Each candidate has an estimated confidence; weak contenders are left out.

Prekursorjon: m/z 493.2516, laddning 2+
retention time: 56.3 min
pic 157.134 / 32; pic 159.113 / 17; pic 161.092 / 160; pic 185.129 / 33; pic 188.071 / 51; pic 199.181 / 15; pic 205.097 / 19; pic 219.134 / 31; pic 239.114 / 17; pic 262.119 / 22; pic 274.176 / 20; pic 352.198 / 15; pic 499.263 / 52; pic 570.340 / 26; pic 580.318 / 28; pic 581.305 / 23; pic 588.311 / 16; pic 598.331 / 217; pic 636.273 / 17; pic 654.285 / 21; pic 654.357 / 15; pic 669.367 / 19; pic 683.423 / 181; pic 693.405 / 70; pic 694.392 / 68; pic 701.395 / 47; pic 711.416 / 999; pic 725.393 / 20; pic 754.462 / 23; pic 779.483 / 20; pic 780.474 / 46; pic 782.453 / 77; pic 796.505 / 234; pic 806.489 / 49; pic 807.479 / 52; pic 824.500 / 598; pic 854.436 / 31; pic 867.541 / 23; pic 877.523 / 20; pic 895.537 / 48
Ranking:
1) GHVSDASISL, probability 60%
Neutral mass: 984.489 Da
Peak labels:
pic 157.134 / 32 (none); pic 159.113 / 17 (none); pic 161.092 / 160 (none); pic 185.129 / 33 (none); pic 188.071 / 51 (none); pic 199.181 / 15 (none); pic 205.097 / 19 (none); pic 219.134 / 31 (y2); pic 239.114 / 17 (none); pic 262.119 / 22 (none); pic 274.176 / 20 (none); pic 352.198 / 15 (none); pic 499.263 / 52 (none); pic 570.340 / 26 (none); pic 580.318 / 28 (none); pic 581.305 / 23 (none); pic 588.311 / 16 (none); pic 598.331 / 217 (none); pic 636.273 / 17 (b7-H2O); pic 654.285 / 21 (b7); pic 654.357 / 15 (none); pic 669.367 / 19 (none); pic 683.423 / 181 (none); pic 693.405 / 70 (none); pic 694.392 / 68 (none); pic 701.395 / 47 (none); pic 711.416 / 999 (none); pic 725.393 / 20 (none); pic 754.462 / 23 (none); pic 779.483 / 20 (none); pic 780.474 / 46 (none); pic 782.453 / 77 (none); pic 796.505 / 234 (none); pic 806.489 / 49 (none); pic 807.479 / 52 (none); pic 824.500 / 598 (none); pic 854.436 / 31 (none); pic 867.541 / 23 (none); pic 877.523 / 20 (none); pic 895.537 / 48 (none)

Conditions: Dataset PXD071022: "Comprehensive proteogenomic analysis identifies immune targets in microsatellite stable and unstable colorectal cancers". Material from Homo sapiens was analysed. Experimental condition: material: primary tumor tissue (colon); clinical group: colorectal adenocarcinoma; extract: HLA class I peptides (W6/32 immunoprecipitation). No protease was used to prepare these peptides. Measurements were performed with Orbitrap Ascend as the instrument.